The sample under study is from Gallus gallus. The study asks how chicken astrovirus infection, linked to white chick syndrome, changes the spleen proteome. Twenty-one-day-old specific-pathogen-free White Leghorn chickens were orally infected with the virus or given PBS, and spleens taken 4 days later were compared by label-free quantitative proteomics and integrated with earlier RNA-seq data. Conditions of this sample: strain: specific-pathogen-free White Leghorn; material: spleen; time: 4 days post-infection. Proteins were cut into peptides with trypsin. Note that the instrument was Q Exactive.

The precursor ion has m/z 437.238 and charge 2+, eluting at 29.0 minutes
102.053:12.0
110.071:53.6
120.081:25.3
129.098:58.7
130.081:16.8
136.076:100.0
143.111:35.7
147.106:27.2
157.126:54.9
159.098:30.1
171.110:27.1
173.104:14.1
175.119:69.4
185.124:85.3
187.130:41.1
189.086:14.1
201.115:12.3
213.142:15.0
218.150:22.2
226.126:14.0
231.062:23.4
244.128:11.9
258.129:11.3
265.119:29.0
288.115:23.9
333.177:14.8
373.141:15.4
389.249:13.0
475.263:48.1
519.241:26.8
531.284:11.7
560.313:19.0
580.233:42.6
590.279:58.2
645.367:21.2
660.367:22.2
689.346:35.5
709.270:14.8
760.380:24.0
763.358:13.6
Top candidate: LAVAGEDAK
Chance of being right: 0.99
Formula: C37H64N10O14; Monoisotopic mass: 872.4603 Da; Intensity explained: 16%; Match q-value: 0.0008; Precursor neutral mass: 872.461 Da
Annotation:
102.053: imm. E
218.150: y2
333.177: y3
519.241: y5
590.279: y6
689.346: y7
760.380: y8